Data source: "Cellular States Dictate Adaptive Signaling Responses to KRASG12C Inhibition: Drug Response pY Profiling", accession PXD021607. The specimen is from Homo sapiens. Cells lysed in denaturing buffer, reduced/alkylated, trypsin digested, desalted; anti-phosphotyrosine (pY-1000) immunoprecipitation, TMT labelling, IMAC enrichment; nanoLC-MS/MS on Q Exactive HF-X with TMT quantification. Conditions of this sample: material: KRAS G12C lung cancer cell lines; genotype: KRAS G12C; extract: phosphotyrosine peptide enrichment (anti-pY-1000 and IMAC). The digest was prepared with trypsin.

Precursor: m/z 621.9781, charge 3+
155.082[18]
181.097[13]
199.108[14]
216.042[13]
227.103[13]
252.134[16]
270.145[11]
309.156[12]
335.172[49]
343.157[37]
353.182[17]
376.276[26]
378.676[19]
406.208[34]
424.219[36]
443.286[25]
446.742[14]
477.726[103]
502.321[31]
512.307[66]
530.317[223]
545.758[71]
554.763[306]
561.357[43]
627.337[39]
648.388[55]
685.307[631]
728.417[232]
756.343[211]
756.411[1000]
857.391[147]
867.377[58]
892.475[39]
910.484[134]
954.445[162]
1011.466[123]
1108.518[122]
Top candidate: [TMT6plex]-GVGSPEPGPTAPY[Phospho]LGR (confident, 99%)
PTMs: a TMT 6/10/11-plex tag on the N-terminus and phosphorylation on Y13 | Chemical formula: C77[13C]4H128N20[15N]O27P | Monoisotopic mass: 1862.9131 Da | Precursor error: -0.3 ppm | Matched intensity: 92% | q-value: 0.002 | Residues whose order the peaks leave open: G1-G3, P5-E6, P12-R16
Fragment annotation:
y5+	685.307
y5++	343.157
y6+	756.343
y6++	378.676
y7+	857.391
y8+	954.445
y8++	477.726
y9+	1011.466
y10+	1108.518
y10++	554.763
b3+	443.286
b4+	530.317
b6+	756.411
b8+	910.484
y10-H2O++	545.758
b4-H2O+	512.307
b8-H2O+	892.475
a4+	502.321
a6+	728.417
internal PG	155.082
internal PT-H2O	181.097
internal PT	199.108
internal PE	227.103
internal PGP	252.134
internal PTA	270.145
internal PGPT	353.182
internal PGPTA	424.219
imm Y(ph)	216.042